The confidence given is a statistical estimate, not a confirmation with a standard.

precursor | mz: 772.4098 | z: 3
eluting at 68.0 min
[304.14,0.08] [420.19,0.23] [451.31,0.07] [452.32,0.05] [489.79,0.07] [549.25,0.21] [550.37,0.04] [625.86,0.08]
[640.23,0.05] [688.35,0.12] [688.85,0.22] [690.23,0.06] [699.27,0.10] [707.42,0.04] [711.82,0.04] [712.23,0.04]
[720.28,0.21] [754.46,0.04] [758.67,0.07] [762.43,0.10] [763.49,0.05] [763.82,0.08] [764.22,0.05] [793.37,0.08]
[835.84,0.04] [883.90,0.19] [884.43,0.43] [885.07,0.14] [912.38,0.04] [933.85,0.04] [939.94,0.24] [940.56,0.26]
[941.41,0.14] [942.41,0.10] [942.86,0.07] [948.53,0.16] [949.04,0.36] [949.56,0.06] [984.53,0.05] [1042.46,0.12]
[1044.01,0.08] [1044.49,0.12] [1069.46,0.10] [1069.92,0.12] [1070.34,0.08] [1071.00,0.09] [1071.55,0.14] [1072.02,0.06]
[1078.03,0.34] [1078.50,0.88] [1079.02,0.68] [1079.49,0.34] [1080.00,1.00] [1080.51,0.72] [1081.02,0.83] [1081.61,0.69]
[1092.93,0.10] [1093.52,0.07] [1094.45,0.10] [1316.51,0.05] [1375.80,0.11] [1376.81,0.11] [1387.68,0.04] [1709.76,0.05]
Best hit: (tmtpro)-DEPFFPGNEEIERK(tmtpro) [90%]
Mods: a TMTpro tag on the N-terminus and a TMTpro tag on K14; Calculated monoisotopic mass: 2314.2091 Da; Matched intensity: 23%; Backbone bonds with an ion: 10 of 13; Precursor neutral mass: 2314.208 Da; Order not fixed by the main ion series: N8-E9, E10-E12
Peak assignments: 451.31 = y1, 304.14 = y2++, 489.79 = y5++, 640.23 = y8++, 1375.80 = y9, 688.85 = y9++, 835.84 = y11++, 884.43 = y12++, 948.53 = y13++, 420.19 = b1, 549.25 = b2, 793.37 = b4, 940.56 = b5, 1094.45 = b7, 912.38 = a5, 939.94 = y13-NH3++ or y13-H2O++, 550.37 = b2 13C, 941.41 = b5 13C, 1376.81 = y9 13C

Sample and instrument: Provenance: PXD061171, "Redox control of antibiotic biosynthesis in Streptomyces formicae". Organism(s): Streptomyces formicae. Sample conditions: material: whole-cell biomass; medium: SFM agar; time: 5 days growth. Proteins were digested with trypsin. Instrument: Orbitrap Eclipse; fragmentation: CID. MS2 resolution: low (0.5 m/z tolerance).